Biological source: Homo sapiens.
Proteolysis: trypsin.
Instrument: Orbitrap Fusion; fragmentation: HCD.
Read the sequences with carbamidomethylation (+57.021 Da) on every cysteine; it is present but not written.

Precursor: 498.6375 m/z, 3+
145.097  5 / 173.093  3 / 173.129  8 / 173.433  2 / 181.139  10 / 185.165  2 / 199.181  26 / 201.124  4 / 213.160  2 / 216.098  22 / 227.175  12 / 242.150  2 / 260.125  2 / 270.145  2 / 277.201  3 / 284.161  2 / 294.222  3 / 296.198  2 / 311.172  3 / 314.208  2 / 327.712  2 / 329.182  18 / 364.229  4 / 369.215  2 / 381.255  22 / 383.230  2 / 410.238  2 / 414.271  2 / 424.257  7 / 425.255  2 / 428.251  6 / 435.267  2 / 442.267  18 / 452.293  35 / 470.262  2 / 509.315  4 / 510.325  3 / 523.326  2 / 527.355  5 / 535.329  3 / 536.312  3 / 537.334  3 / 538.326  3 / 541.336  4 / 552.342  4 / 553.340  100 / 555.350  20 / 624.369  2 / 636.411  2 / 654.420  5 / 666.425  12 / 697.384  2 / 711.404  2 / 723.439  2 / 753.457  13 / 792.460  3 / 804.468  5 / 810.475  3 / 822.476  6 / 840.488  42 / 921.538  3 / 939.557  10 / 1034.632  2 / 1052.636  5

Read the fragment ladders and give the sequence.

The neutral mass is 1492.891 Da for the 3+ precursor at m/z 498.6375.

y-ion series, C-terminus onward, starting at 19.018 (water plus a proton):
y1 181.139: +162.121 = R(+6.02)
y2 294.222: +113.083 = L/I
y3 381.255: +87.033 = S
y4 452.293: +71.038 = A
y5 553.340: +101.047 = T
y6 666.425: +113.085 = L/I
y7 753.457: +87.032 = S
y8 840.488: +87.031 = S
y9 939.557: +99.069 = V
y10 1052.636: +113.079 = L/I
Delta (MH+ - last y): 441.26 = an unassigned stretch

The b ions, taken from the N-terminus, build up from a proton (1.007):
b2 227.175: +226.168 = maybe L/I + L/I
b3 314.208: +87.033 = S
b4 442.267: +128.059 = Q
b5 555.350: +113.083 = L/I
b6 654.420: +99.070 = V

What the steps support is (226.168 Da)SQLVSSLTASLR[+6.0201]; they leave the rest open. Any L could be I.

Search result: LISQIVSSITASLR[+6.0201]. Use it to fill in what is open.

226.168 Da is LI, whose residues add up to 226.168.
Calculated mass 1492.892 Da; observed 1492.891 Da.

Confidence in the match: 0.99
What each peak is:
181.139 y1
294.222 y2
381.255 y3
452.293 y4
553.340 y5
666.425 y6
753.457 y7
840.488 y8
939.557 y9
1052.636 y10
227.175 b2
314.208 b3
442.267 b4
555.350 b5
654.420 b6
364.229 y3-17
435.267 y4-17
535.329 y5-18
536.312 y5-17
822.476 y8-18
921.538 y9-18
1034.632 y10-18
296.198 b3-18
424.257 b4-18
537.334 b5-18
538.326 b5-17
636.411 b6-18
723.439 b7-18
810.475 b8-18
199.181 a2
414.271 a4
527.355 a5
145.097 int. TA-28
173.093 int. TA
173.129 int. IS-28
185.165 int. IV-28
201.124 int. IS
213.160 int. IV
216.098 int. SQ
242.150 int. QI
260.125 int. TAS
311.172 int. ISQ-18
329.182 int. ISQ
428.251 int. SQIV